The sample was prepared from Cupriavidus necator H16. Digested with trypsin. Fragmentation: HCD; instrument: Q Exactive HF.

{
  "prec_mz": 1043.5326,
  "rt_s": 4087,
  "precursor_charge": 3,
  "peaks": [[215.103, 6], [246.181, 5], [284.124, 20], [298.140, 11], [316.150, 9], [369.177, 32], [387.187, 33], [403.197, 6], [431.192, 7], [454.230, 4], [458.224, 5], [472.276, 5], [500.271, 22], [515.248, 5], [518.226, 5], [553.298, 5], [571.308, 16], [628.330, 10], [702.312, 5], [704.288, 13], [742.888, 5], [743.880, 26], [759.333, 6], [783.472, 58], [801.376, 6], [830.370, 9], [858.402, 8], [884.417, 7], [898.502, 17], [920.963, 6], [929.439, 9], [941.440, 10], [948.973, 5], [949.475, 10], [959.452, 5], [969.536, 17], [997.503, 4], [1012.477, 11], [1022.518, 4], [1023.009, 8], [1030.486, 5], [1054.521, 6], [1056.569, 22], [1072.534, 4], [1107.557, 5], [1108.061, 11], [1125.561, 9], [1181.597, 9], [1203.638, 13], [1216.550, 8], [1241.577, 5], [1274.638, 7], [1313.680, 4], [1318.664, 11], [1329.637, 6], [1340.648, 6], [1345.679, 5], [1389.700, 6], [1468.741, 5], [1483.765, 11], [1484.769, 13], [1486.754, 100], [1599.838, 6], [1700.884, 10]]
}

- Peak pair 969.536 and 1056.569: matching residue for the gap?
  The gap is 87.033, which matches serine (S), residue mass 87.032.

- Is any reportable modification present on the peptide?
  The answer is no.

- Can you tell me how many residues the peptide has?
  It contains 32 residues.

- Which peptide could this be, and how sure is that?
  DVTAIAGPSSEGMLVTLPADFSADPANAALVK (confident, 99%)

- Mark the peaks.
    246.181 y2
  783.472 y8
  898.502 y9
  969.536 y10
  1056.569 y11
  1203.638 y12
  1318.664 y13
  1389.700 y14
  1486.754 y15
  743.880 y15^2
  1599.838 y16
  1700.884 y17
  215.103 b2
  316.150 b3
  387.187 b4
  500.271 b5
  571.308 b6
  628.330 b7
  1216.550 b13
  1329.637 b14
  1468.741 y15-H2O
  298.140 b3-H2O
  369.177 b4-H2O
  553.298 b6-H2O
  472.276 a5
  284.124 internal-PAD
  431.192 internal-PADF
  518.226 internal-PADFS

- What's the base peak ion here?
  Ion: y15. m/z: 1486.754. Corresponds to the last 15 residues (PADFSADPANAALVK), charge 1+.

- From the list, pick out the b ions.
  b2, b3, b4, b5, b6, b7, b13 and b14.